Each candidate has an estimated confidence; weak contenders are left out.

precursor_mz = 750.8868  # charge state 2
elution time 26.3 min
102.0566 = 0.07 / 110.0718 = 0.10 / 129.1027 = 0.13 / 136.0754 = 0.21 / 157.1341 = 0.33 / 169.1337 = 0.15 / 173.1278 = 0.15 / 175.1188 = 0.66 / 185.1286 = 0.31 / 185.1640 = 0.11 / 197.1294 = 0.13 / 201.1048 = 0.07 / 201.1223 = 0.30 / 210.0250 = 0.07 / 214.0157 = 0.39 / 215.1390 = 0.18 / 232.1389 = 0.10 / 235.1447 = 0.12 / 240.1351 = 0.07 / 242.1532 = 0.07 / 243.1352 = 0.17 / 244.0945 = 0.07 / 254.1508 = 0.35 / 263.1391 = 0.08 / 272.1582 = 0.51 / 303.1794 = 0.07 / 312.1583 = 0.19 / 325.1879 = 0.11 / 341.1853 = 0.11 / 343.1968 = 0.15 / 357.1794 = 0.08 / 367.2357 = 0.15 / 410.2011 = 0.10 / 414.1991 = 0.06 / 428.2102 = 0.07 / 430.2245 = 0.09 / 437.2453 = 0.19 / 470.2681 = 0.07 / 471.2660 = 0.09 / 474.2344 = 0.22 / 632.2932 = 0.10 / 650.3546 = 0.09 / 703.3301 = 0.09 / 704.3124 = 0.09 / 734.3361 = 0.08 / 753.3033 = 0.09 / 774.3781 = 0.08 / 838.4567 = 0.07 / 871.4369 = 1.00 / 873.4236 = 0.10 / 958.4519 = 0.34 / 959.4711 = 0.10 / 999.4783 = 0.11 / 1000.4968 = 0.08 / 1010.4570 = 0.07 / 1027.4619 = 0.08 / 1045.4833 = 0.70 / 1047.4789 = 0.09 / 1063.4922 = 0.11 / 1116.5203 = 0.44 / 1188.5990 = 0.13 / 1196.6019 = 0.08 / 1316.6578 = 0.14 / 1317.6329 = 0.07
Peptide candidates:
* AISLASSPAAGTPSDR (very strong, 99%)
Modifications: none; Monoisotopic mass: 1499.7580 Da; Precursor error: +0.7 ppm; Explained intensity: 55%; Bond coverage: 11 of 15; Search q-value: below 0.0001; From protein: Phenolphthiocerol/phthiocerol polyketide synthase subunit A (ppsA, P9WQE7); Order taken from the database: A1-I2, G11-T12, P13-D15
Peak identities: 157.1341 [a2]; 173.1278 [int(IS-28)]; 175.1188 [y1]; 185.1286 [b2]; 201.1223 [int(IS)]; 240.1351 [int(PAA)]; 254.1508 [b3-18]; 272.1582 [b3]; 367.2357 [b4-18]; 474.2344 [y4]; 632.2932 [y6]; 703.3301 [y7]; 774.3781 [y8]; 871.4369 [y9]; 958.4519 [y10]; 1027.4619 [y11-18]; 1045.4833 [y11]; 1116.5203 [y12]; 1316.6578 [y14]

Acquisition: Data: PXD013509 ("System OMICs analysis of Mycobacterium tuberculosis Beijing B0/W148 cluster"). The sample analysed here came from Mycobacterium tuberculosis. Conditions of this sample: material: cells; medium: Middlebrook 7H9 with OADC; extract: whole-cell lysate, in-gel trypsin digest. The proteins underwent trypsin digestion. Acquisition instrument: Q Exactive.